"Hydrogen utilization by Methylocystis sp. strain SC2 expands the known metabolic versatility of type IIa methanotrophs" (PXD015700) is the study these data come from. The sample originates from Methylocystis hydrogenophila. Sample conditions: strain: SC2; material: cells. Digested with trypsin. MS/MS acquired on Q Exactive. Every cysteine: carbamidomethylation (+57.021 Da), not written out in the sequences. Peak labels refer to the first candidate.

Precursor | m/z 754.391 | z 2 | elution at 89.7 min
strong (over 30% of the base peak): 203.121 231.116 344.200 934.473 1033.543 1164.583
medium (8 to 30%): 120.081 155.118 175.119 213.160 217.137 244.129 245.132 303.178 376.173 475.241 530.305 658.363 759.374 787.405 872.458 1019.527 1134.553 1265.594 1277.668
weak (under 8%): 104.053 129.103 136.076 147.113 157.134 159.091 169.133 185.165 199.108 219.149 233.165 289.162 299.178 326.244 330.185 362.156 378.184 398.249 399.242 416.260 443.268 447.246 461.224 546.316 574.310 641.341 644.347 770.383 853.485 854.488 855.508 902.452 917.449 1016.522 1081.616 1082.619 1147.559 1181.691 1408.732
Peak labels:
- 175.119: y1+ +R
- 303.178: y2+ +Q
- 416.260: y3+ +L
- 530.305: y4+ +N
- 658.363: y5+ +Q
- 787.405: y6+ +E
- 934.473: y7+ +F
- 1033.543: y8+ +V
- 1164.583: y9+ +M
- 1277.668: y10+ +L
- 231.116: b2+ +VM
- 344.200: b3+ +L
- 475.241: b4+ +M
- 574.310: b5+ +V
- 398.249: y3-H2O+
- 641.341: y5-NH3+
- 770.383: y6-NH3+
- 917.449: y7-NH3+
- 1016.522: y8-NH3+
- 1147.559: y9-NH3+
- 203.121: a2+
- 447.246: a4+
- 546.316: a5+
- 217.137: ML-CO internal
- 245.132: ML internal
- 376.173: MLM internal
- 378.184: MVF internal
- 104.053: imm. M
- 120.081: imm. F
Assignment: VMLMVFEQNLQR (0.99)
Modified residues: none
Monoisotopic mass: 1506.7687 Da
Bond coverage: 10 of 11
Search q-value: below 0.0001